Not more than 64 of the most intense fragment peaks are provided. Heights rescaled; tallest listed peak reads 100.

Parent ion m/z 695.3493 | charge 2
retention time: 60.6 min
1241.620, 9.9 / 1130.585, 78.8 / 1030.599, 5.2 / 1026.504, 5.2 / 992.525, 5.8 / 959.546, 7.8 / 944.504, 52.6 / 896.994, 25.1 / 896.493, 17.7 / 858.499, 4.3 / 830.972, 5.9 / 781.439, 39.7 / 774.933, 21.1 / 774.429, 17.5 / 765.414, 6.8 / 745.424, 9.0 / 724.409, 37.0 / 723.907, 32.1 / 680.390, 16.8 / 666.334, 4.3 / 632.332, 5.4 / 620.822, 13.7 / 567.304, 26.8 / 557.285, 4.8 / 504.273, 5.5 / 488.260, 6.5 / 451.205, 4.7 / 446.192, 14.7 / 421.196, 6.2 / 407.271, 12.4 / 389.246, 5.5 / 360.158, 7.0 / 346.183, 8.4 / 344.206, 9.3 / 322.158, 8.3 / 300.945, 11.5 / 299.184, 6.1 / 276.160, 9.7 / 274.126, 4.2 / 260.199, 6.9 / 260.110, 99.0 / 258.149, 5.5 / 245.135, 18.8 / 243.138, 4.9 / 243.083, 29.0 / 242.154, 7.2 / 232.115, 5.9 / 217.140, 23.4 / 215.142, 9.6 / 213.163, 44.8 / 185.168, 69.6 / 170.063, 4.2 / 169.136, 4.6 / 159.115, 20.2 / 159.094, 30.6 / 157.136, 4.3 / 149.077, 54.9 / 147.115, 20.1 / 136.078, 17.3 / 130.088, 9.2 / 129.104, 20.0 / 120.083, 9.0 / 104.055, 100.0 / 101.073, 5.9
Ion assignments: 101.073 Imm-Q; 104.055 Imm-M; 120.083 Imm-F; 129.104 y1-H2O; 130.088 y1-NH3; 136.078 Imm-Y; 147.115 y1; 159.094 Imm-W; 215.142 int(TL); 232.115 a2; 243.083 b2-NH3; 260.110 b2; 260.199 y2; 274.126 int(LC[+57.0215]); 407.271 y3; 421.196 int(LC[+57.0215]F); 446.192 b3; 451.205 int(WYT); 557.285 y8-NH3 2+; 567.304 y4; 620.822 y9-H2O 2+; 680.390 y5; 781.439 y6; 944.504 y7; 1130.585 y8; 1241.620 y9-NH3
Top candidate: MQWYTLC[+57.0215]FLK - confident, 99%
Mods: carbamidomethylation on C7
Formula: C66H96N14O15S2
Monoisotopic mass: 1388.6621 Da
Mass error: +15.8 ppm
Explained intensity: 54%
Cleavages seen: 8 of 9
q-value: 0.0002
Precursor neutral mass: 1388.684 Da
Order not fixed by the main ion series: M1-Q2

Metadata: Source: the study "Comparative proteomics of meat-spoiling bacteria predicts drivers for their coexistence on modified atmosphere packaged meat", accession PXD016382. Sample conditions: material: bacterial cells; medium: meat simulation medium; time: exponential growth phase. Digestion was done with trypsin. Fragmentation by HCD; spectra measured on Q Exactive HF-X.